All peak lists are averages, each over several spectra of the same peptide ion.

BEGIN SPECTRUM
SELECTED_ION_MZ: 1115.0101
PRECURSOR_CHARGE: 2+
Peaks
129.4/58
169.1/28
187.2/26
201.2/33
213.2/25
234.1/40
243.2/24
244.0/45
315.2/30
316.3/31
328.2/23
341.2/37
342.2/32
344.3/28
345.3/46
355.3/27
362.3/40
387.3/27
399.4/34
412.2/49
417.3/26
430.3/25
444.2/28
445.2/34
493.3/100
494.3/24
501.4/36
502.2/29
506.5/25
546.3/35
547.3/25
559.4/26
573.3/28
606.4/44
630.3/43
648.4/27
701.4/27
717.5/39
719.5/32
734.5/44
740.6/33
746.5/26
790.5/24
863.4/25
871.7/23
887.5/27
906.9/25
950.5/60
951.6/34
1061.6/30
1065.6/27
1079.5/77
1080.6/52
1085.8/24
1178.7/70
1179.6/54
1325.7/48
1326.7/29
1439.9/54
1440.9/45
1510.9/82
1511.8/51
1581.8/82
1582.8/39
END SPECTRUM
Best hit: GADAEGFAANFVESEQIMQSK - 99%
PTMs: none; Chemical formula: C95H145N25O35S; Monoisotopic mass: 2228.0056 Da; Matched intensity: 60%; Cleavages seen: 17 of 20
Identified fragments: 234.1 [y2]; 362.3 [y3]; 493.3 [y4]; 606.4 [y5]; 734.5 [y6]; 863.4 [y7]; 950.5 [y8]; 1079.5 [y9]; 1178.7 [y10]; 1325.7 [y11]; 1439.9 [y12]; 1510.9 [y13]; 1581.8 [y14]; 244.0 [b3]; 315.2 [b4]; 444.2 [b5]; 501.4 [b6]; 648.4 [b7]; 719.5 [b8]; 790.5 [b9]; 344.3 [y3-H2O]; 630.3 [b7-H2O]; 701.4 [b8-H2O]; 887.5 [b10-NH3]; 494.3 [y4 M+1]; 951.6 [y8 M+1]; 1080.6 [y9 M+1]; 1179.6 [y10 M+1]; 1326.7 [y11 M+1]; 1440.9 [y12 M+1]; 1511.8 [y13 M+1]; 1582.8 [y14 M+1]

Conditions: Organism: Zea mays. Method used for fragmentation: HCD. Fragment m/z values are accurate only to about 0.5.